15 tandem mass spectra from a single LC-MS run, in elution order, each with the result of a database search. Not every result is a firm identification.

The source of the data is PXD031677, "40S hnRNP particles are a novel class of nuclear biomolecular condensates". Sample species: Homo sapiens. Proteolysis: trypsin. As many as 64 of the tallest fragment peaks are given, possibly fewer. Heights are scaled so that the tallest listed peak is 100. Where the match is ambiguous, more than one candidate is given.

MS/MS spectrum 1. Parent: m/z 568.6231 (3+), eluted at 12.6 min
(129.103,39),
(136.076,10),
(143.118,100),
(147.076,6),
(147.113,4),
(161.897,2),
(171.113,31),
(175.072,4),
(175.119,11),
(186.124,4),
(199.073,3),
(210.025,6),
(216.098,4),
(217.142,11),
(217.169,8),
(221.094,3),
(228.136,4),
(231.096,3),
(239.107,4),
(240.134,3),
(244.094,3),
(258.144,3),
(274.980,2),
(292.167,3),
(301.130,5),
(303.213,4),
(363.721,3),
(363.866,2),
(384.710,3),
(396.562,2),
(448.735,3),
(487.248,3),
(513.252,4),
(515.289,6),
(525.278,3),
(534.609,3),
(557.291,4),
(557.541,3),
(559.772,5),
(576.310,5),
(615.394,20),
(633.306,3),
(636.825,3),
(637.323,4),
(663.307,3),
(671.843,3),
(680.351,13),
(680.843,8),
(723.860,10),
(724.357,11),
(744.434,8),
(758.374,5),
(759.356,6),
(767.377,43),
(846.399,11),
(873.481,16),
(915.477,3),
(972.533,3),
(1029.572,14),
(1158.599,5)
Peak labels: 143.118: a2+; 767.377: y14++; 171.113: b2+; 615.394: y5+; 873.481: y7+; 1029.572: y9+; 680.351: y12++; 724.357: y13++ isotope; 175.119: y1+; 723.860: y13++; 744.434: y6+; 515.289: y9++; 147.076: int. SS-CO; 758.374: y14-H2O++; 1158.599: y10+; 303.213: y2+; 216.098: int. NE-CO; 637.323: y11++ isotope; 175.072: int. SS; 363.721: y6-H2O++; 671.843: y12-NH3++; 244.094: int. NE; 636.825: y11++; 258.144: b3+; 972.533: y8+; 240.134: b3-H2O+
Matches:
1) GISSSNEGVEEPSKKR - almost certain, 99%
Formula: C69H118N22O28
Calculated monoisotopic mass: 1702.8486 Da

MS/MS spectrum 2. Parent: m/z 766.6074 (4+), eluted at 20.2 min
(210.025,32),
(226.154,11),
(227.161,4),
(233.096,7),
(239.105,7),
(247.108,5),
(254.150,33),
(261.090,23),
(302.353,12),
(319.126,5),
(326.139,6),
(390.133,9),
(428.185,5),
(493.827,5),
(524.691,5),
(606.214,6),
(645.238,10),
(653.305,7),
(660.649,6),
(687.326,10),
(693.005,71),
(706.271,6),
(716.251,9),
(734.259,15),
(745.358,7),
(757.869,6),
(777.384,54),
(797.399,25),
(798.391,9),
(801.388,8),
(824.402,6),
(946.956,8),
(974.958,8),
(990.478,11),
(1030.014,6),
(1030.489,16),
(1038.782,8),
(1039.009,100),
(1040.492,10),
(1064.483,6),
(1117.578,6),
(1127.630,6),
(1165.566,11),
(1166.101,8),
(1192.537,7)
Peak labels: 1039.009: y21++; 693.005: y21+++; 777.384: y24+++; 254.150: int. PGV; 797.399: y15++; 261.090: b2+; 1030.489: y21-NH3++; 734.259: b7+; 990.478: y20++; 1165.566: y24++; 226.154: int. PK; 716.251: b7-H2O+; 390.133: b3+; 946.956: y19++; 233.096: a2+; 1030.014: y21-H2O++; 824.402: y16-NH3++; 706.271: a7+; 660.649: y20+++; 606.214: b5+
Matches:
1) MEEESGAPGVPSGNGAPGPKGEGERPAQNEK - highly likely, 90%
Formula: C125H199N39O49S
Calculated monoisotopic mass: 3062.4000 Da

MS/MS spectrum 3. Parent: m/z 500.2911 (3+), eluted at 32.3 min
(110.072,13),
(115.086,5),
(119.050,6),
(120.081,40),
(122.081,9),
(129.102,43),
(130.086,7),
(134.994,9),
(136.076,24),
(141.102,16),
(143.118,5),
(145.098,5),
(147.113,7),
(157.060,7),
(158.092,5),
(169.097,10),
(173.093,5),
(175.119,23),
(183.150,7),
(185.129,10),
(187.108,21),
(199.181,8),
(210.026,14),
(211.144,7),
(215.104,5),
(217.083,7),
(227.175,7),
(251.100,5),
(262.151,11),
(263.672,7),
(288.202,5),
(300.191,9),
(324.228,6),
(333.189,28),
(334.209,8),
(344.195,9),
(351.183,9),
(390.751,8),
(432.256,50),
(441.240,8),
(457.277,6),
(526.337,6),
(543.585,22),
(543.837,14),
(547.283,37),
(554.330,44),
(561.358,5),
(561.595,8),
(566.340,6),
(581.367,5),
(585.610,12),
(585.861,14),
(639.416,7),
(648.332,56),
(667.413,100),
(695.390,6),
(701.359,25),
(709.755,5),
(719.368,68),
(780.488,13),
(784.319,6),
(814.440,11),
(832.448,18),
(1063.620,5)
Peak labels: 667.413: b7+; 719.368: y7+; 648.332: y6+; 432.256: y4+; 554.330: b6+; 547.283: y5+; 333.189: y3+; 701.359: y7-H2O+; 175.119: y1+; 187.108: int. DV-CO; 832.448: y8+; 141.102: int. AP-CO; 780.488: b8+; 262.151: y2+; 814.440: y8-H2O+; 169.097: int. AP; 185.129: int. IA; 344.195: b4+; 351.183: y7-H2O++; 390.751: b8++; 199.181: int. IL-CO; 334.209: b7++; 441.240: b5+; 211.144: int. PI; 227.175: int. IL; 183.150: int. PI-CO; 217.083: int. TD; 639.416: a7+; 324.228: int. PIL; 526.337: a6+; 173.093: int. AT; 158.092: y1-NH3+; 145.098: int. AT-CO; 215.104: int. DV
Matches:
1) SGKAPILIATDVASR - almost certain, 99%
Formula: C65H115N19O21
Calculated monoisotopic mass: 1497.8515 Da

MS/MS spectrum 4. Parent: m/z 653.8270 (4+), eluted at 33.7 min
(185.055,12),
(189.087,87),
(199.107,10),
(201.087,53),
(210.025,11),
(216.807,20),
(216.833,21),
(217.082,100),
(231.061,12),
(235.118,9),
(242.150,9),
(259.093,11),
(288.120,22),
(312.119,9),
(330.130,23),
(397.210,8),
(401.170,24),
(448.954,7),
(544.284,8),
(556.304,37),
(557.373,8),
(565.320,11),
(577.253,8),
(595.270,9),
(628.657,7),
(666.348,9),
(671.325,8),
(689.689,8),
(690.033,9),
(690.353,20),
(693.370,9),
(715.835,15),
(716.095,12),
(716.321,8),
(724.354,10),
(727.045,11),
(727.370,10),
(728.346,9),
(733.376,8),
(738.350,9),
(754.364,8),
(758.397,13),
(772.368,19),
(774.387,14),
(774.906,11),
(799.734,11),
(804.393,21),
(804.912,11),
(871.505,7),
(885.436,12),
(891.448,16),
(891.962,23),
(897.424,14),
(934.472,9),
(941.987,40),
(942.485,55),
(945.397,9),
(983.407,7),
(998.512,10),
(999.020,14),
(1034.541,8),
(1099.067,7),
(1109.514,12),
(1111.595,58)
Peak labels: 217.082: b2+; 189.087: a2+; 1111.595: y11+; 942.485: y18++ isotope; 941.987: y18++; 556.304: y11++; 401.170: int. AEEA; 330.130: int. EAE; 288.120: b3+; 891.448: y17++; 999.020: y19++ isotope; 998.512: y19++; 312.119: int. EAE-H2O; 557.373: y5+; 689.689: y20+++
Matches:
1) SEAEEAITSFNGHKPPGSSEPITVK - highly likely, 90%
Formula: C113H178N30O41
Calculated monoisotopic mass: 2611.2766 Da

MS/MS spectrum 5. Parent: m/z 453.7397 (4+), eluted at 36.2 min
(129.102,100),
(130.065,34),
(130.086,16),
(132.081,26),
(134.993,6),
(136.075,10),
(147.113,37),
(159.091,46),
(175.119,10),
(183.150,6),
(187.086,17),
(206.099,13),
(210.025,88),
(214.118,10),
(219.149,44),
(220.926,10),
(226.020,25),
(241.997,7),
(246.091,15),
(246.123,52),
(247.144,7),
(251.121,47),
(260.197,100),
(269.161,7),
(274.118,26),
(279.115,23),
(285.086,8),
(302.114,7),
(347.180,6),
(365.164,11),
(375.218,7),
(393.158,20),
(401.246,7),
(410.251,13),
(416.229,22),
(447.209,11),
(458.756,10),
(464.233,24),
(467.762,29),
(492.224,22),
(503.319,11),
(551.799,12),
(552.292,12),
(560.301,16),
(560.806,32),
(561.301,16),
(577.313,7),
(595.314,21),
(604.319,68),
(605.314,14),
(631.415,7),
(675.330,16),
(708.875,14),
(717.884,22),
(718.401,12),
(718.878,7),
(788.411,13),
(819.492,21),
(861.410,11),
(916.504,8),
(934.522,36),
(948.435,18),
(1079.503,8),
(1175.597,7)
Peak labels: 260.197: y2+; 129.102: y1-H2O+; 604.319: y10++; 246.123: int. SW-CO; 251.121: a2+; 159.091: imm W; 219.149: int. FV-CO; 147.113: y1+; 934.522: y8+; 560.806: y9++; 467.762: y8++; 274.118: int. SW; 464.233: a5+; 279.115: b2+; 492.224: b5+; 717.884: y13++; 595.314: y10-H2O++; 819.492: y7+; 130.086: y1-NH3+; 708.875: y13-H2O++; 605.314: b6+; 410.251: y7++; 552.292: y9-NH3++; 551.799: y9-H2O++; 503.319: y4+; 214.118: int. VGG; 458.756: y8-H2O++; 916.504: y8-H2O+; 247.144: int. FV; 401.246: y7-H2O++; 631.415: y5+; 577.313: a6+; 302.114: int. WD; 375.218: y3+
Matches:
1) MFVGGLSWDTSKKDLK - almost certain, 99%
Formula: C82H130N20O24S
Calculated monoisotopic mass: 1810.9288 Da

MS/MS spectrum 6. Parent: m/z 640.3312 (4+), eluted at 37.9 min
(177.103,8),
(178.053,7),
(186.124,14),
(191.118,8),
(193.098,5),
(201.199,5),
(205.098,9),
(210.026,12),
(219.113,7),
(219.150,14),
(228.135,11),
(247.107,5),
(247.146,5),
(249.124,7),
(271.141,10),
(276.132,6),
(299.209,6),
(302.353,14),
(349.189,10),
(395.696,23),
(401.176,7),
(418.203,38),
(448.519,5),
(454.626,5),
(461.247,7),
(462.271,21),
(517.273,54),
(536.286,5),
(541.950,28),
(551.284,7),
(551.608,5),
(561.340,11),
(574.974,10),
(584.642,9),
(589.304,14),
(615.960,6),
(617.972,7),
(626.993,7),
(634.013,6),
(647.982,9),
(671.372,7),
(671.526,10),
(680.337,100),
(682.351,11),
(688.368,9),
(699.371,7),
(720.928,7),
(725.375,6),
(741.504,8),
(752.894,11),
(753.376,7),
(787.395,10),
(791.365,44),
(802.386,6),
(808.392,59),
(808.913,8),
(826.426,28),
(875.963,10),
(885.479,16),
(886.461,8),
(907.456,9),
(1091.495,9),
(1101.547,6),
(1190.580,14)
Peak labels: 680.337: y5+; 808.392: y6+; 517.273: y4+; 791.365: y6-NH3+; 418.203: y3+; 826.426: b15++; 395.696: y6-H2O++; 462.271: b4+; 186.124: int. GK; 219.150: int. FV-CO; 752.894: b14++; 561.340: b5+; 228.135: int. VQ; 875.963: b16++; 349.189: b3+; 907.456: y7+; 205.098: int. GF; 177.103: int. GF-CO; 191.118: int. FA-CO; 626.993: b17+++; 551.284: b10++; 401.176: y3-NH3+; 219.113: int. FA; 1101.547: b10+; 276.132: int. GFA; 299.209: int. GKI; 193.098: a2+; 247.146: int. FV
Matches:
1) YGKIVGC[+57.0215]SVHKGFAFVQYVNER - highly likely, 90%
Formula: C117H176N32O31S
Calculated monoisotopic mass: 2557.2900 Da

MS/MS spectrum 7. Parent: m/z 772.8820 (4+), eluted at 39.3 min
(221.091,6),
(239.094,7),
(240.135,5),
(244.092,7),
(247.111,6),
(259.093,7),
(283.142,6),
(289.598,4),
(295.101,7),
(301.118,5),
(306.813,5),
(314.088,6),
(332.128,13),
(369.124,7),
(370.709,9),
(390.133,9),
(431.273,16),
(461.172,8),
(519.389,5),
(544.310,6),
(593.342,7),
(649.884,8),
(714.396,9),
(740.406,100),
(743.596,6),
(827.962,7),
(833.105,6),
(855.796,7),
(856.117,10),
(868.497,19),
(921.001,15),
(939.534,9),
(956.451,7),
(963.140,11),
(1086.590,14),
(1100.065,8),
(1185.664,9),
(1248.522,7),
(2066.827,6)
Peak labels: 740.406: y6+; 868.497: y7+; 431.273: y3+; 921.001: y16++; 1086.590: y9+; 332.128: b3+; 714.396: y12++; 939.534: y8+; 1185.664: y10+; 390.133: int. MEE; 370.709: y6++; 649.884: y11++; 461.172: b4+; 244.092: int. EN; 259.093: int. EE; 593.342: y10++; 1248.522: b11+; 827.962: y14++; 833.105: y22+++
Matches:
1) AMEEMNGKDLEGENIEIVFAKPPDQKR - almost certain, 99%
Formula: C132H214N36O45S2
Calculated monoisotopic mass: 3087.5005 Da

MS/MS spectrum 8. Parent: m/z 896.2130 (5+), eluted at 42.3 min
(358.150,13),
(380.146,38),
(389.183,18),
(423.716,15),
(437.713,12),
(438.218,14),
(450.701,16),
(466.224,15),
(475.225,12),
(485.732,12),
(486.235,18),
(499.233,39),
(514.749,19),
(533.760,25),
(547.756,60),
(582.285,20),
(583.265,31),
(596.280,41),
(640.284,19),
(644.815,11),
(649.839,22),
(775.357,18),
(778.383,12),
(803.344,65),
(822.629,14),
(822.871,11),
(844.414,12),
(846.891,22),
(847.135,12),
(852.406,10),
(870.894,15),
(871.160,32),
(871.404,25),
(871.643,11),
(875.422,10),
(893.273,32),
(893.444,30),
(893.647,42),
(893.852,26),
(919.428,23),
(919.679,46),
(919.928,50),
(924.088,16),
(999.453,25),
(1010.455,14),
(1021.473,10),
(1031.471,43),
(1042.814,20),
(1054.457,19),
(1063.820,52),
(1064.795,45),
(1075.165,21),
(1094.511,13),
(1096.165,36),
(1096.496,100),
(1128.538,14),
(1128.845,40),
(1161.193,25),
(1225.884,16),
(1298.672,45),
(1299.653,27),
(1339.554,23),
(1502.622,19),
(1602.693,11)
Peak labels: 1096.496: y29+++ isotope; 803.344: b7+; 547.756: b10++; 1063.820: y28+++; 1031.471: y27+++; 596.280: b11++; 499.233: b9++; 1096.165: y29+++; 583.265: int. PQYGH; 1339.554: y11+; 1054.457: y8+; 1502.622: y12+; 389.183: int. PQY; 775.357: a7+; 450.701: b8++; 1128.538: y30+++; 1094.511: b10+; 358.150: int. YGH; 644.815: b12++; 1021.473: y17++
Matches:
1) YGPQYGHPPPPPPPPEYGPHADSPVLMVYGLDQSKM[+15.9949]NC[+57.0215]DR - highly likely, 90%
Formula: C200H290N52O60S3
Calculated monoisotopic mass: 4476.0402 Da

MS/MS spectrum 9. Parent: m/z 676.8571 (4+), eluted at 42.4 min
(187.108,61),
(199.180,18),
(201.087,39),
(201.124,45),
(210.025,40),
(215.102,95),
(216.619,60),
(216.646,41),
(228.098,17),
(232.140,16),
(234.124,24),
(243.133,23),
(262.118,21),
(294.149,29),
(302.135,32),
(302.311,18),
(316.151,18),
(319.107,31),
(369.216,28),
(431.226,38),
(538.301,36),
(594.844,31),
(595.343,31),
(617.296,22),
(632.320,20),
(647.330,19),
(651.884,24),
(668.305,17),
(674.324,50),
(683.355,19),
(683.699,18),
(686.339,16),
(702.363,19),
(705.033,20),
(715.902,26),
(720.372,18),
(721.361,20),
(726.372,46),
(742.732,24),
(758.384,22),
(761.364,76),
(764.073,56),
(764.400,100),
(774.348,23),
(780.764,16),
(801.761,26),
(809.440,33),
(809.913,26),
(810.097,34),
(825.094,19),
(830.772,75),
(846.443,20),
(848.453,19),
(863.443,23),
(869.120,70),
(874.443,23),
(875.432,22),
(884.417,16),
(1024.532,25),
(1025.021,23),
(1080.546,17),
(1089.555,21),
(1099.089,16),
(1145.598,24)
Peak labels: 215.102: b2+; 830.772: y21+++; 869.120: y22+++; 187.108: a2+; 764.073: y19+++; 726.372: y18+++; 302.135: b3+; 294.149: y2+; 801.761: y20+++; 1024.532: y17++; 1145.598: y19++; 846.443: y14++; 721.361: y6+; 683.355: y17+++; 316.151: int. DSL; 1080.546: y18-NH3++
Matches:
1) VDSLLENLEKIEKEQSKQAVEM[+15.9949]K - highly likely, 90%
Formula: C115H198N30O42S
Calculated monoisotopic mass: 2703.4001 Da

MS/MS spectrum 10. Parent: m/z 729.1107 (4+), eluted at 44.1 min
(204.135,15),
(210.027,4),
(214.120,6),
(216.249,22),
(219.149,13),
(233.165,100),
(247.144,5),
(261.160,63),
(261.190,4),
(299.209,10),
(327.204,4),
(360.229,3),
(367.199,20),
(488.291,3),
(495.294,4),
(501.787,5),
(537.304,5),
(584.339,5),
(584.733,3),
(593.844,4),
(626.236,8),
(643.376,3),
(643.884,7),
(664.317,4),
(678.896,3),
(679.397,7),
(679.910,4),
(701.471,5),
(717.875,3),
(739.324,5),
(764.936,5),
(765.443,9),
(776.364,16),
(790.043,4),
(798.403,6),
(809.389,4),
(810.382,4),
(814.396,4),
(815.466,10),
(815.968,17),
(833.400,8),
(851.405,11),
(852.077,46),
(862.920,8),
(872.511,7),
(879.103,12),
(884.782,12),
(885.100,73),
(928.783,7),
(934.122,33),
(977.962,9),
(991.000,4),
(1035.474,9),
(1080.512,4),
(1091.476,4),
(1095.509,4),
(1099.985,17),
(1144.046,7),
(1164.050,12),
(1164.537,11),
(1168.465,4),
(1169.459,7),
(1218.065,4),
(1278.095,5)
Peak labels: 233.165: a2+; 885.100: y22+++; 261.160: b2+; 852.077: y21+++; 934.122: y23+++; 367.199: y3+; 1099.985: y17++; 776.364: y18+++; 204.135: y2+; 219.149: int. FV-CO; 1164.050: y18++; 299.209: int. GIK; 977.962: y15++; 1035.474: y16++; 862.920: y13++; 214.120: int. VGG; 798.403: y12++; 247.144: int. FV; 495.294: y4+; 1091.476: y17-NH3++; 327.204: int. VGGI; 360.229: b3+
Matches:
1) IFVGGIKEDTEEYNLRDYFEKYGK - almost certain, 99%
Formula: C134H197N31O42
Calculated monoisotopic mass: 2912.4232 Da

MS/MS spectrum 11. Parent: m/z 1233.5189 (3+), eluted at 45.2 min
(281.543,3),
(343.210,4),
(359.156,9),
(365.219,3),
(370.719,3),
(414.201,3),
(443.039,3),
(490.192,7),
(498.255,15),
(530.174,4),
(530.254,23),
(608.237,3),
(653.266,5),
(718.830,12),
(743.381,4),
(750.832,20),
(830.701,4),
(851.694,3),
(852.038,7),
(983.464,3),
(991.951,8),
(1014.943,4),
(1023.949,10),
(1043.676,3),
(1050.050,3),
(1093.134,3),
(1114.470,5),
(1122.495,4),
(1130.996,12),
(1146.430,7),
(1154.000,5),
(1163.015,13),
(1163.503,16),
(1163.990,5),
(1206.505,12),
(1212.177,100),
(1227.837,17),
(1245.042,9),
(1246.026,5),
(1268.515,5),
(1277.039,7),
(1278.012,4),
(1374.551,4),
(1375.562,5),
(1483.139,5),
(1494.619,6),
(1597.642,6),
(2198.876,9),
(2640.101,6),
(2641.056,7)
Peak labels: 530.254: y8++; 750.832: y11++; 1227.837: precursor-NH3+++; 498.255: y8-CH4SO++; 1163.015: y17++; 718.830: y11-CH4SO++; 1023.949: y15++; 359.156: b4+; 2198.876: b19+; 1277.039: y19++; 1146.430: b11+; 490.192: b5+; 2640.101: b22+; 1597.642: y12-H2O+; 1154.000: y17-H2O++; 1375.562: b13+ isotope; 653.266: b6+; 1014.943: y15-H2O++; 1374.551: b13+; 343.210: y3+
Matches:
1) SAAEMYGSSFDLDYDFQRDYYDRM[+15.9949]YSYPAR - highly likely, 90%
Formula: C164H224N40O55S2
Calculated monoisotopic mass: 3697.5402 Da

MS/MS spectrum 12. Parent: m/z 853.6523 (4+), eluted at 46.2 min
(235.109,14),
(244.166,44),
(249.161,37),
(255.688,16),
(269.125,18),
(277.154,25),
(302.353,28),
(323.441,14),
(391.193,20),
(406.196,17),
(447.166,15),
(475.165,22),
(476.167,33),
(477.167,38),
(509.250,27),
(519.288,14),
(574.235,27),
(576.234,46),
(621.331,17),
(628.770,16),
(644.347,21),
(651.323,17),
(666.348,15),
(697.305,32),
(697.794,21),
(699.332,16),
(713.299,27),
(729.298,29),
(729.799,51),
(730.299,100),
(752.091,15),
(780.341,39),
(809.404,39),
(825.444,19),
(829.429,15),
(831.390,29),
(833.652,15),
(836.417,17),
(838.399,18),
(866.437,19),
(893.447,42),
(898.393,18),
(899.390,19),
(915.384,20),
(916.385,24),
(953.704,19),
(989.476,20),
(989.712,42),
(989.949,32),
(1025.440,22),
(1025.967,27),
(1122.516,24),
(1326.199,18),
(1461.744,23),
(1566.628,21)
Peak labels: 893.447: y7+; 780.341: y6+; 713.299: b11++; 475.165: b4+; 1025.440: b16++; 391.193: y3+; 915.384: b14++; 651.323: y5+
Matches:
1) EDTEEHHLRDYFEQYGKIEVIEIM[+15.9949]TDR - highly likely, 90%
Formula: C148H223N39O52S
Calculated monoisotopic mass: 3410.5725 Da

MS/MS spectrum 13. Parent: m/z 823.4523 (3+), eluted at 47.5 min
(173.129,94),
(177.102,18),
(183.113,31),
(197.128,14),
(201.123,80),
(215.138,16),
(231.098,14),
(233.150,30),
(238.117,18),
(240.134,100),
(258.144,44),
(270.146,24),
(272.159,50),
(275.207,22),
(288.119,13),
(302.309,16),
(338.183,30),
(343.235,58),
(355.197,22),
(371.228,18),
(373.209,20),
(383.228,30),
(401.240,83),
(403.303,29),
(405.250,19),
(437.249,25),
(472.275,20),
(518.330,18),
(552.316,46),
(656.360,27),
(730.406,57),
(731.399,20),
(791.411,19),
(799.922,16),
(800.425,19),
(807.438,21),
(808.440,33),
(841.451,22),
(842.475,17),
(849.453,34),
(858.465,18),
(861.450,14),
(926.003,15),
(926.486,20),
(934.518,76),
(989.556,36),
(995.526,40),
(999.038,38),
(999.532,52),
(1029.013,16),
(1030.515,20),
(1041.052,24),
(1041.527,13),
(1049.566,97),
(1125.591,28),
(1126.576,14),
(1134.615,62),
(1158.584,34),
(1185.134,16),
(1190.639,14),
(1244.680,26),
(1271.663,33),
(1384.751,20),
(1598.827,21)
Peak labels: 240.134: b3-H2O+; 1049.566: y18++; 173.129: a2+; 201.123: b2+; 934.518: y16++; 1134.615: y20++; 343.235: a4+; 730.406: y6+; 999.532: y17++ isotope; 272.159: int. TGL; 258.144: b3+; 995.526: y8+; 999.038: y17++; 1158.584: y9+; 849.453: y14++; 1271.663: y10+; 183.113: b2-H2O+; 403.303: y3+; 1125.591: y20-H2O++; 1041.052: y18-NH3++; 841.451: y7-NH3+; 275.207: y2+; 1598.827: y13+; 1384.751: y11+; 373.209: int. TGLT; 472.275: b5+; 791.411: y13-NH3++; 800.425: y13++ isotope; 518.330: y4+; 858.465: y7+; 371.228: b4+; 799.922: y13++; 1185.134: y21++; 215.138: int. LT; 926.003: y16-NH3++; 861.450: b16-NH3++; 231.098: int. TE; 197.128: int. LT-H2O; 288.119: int. TEG
Matches:
1) VTGLTEGLVDVILYHQPDDKKK - almost certain, 99%
Formula: C111H182N28O35
Calculated monoisotopic mass: 2467.3322 Da

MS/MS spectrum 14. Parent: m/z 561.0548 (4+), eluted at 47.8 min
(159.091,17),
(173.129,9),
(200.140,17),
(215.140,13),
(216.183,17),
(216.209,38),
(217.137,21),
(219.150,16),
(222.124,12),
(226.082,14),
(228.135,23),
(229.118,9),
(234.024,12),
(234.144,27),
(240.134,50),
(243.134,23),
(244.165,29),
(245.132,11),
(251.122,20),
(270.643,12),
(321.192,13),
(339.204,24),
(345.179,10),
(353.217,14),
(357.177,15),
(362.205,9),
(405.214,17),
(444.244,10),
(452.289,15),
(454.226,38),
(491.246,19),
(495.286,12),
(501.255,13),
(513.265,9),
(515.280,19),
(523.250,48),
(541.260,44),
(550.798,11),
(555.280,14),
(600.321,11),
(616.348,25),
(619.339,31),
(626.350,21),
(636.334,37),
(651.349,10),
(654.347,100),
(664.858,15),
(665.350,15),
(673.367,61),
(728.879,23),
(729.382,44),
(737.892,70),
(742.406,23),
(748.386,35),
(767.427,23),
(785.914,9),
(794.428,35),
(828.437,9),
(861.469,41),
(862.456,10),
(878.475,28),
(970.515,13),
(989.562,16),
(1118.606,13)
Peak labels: 654.347: b6+; 737.892: y12++; 673.367: y11++; 240.134: b2+; 523.250: b5-H2O+; 541.260: b5+; 729.382: y12-NH3++; 861.469: y7+; 454.226: b4+; 636.334: b6-H2O+; 748.386: y6+; 794.428: y13++; 619.339: y5+; 878.475: b8-H2O+; 234.144: y2+; 616.348: y10++; 339.204: b3+; 243.134: int. LE; 767.427: b7+; 228.135: int. NL; 728.879: y12-H2O++; 626.350: a6+; 491.246: y4+; 200.140: int. NL-CO; 989.562: y8+; 664.858: y11-NH3++; 357.177: int. LEN; 215.140: int. LE-CO; 1118.606: y9+; 321.192: b3-H2O+; 495.286: y8++; 222.124: b2-H2O+; 550.798: y9-H2O++; 345.179: y3-NH3+; 785.914: y13-NH3++; 513.265: a5+; 362.205: y3+
Matches:
1) [-17.0265]-QKVDSLLENLEKIEKEQSK - almost certain, 99%
Formula: C97H165N25O35
Calculated monoisotopic mass: 2240.1900 Da

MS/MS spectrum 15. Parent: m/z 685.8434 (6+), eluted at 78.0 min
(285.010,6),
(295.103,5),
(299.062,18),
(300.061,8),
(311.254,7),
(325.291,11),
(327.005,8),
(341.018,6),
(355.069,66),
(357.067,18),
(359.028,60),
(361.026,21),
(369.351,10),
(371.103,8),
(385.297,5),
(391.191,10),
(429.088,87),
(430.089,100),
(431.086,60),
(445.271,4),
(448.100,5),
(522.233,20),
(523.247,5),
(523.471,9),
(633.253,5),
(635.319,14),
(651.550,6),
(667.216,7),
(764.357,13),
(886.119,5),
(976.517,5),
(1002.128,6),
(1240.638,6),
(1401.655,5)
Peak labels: 522.233: y4+; 635.319: y5+; 764.357: y6+; 391.191: y3+; 1240.638: b31+++; 976.517: y8+
Matches:
1) IFVGGIKEDTEEHHLRDYFEQYGKIEVIEIMTDR - about even, 60%